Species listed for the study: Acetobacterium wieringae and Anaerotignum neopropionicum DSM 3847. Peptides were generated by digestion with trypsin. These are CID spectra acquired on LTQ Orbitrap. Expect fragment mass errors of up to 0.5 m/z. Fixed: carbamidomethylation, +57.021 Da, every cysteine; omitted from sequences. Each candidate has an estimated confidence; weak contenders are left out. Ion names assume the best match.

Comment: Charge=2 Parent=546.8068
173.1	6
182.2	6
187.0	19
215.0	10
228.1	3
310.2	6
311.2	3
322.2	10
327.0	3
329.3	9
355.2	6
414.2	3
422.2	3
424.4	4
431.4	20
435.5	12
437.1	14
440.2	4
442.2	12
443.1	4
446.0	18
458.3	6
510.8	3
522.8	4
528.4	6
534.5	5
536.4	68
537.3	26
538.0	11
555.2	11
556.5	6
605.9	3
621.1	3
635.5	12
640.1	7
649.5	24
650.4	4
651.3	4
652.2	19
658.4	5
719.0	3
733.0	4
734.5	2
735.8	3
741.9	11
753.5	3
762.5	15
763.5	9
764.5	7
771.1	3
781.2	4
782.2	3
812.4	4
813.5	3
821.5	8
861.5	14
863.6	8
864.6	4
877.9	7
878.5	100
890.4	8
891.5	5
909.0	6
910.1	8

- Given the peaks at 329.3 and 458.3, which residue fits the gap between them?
  The gap comes to 129.0. The residue that fits is glutamate (E), residue mass 129.0.

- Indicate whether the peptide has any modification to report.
  No, nothing to report.

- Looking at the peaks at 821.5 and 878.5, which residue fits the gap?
  Between the peaks lies a gap of 57.0, matching glycine (G), for which the residue mass is 57.0.

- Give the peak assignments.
  322.2 = y2 +FR, 435.5 = y3 +L, 534.5 = y4 +V, 635.5 = y5 +T, 821.5 = y7 +GE, 878.5 = y8 +G, 329.3 = b4, 458.3 = b5 +E, 658.4 = b7 +TV, 861.5 = y8-17, 440.2 = b5-18, 753.5 = b8-18, 538.0 = parent-18(2+)

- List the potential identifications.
  TLGGETVLFR
Certainty: 0.99

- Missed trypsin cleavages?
  None present.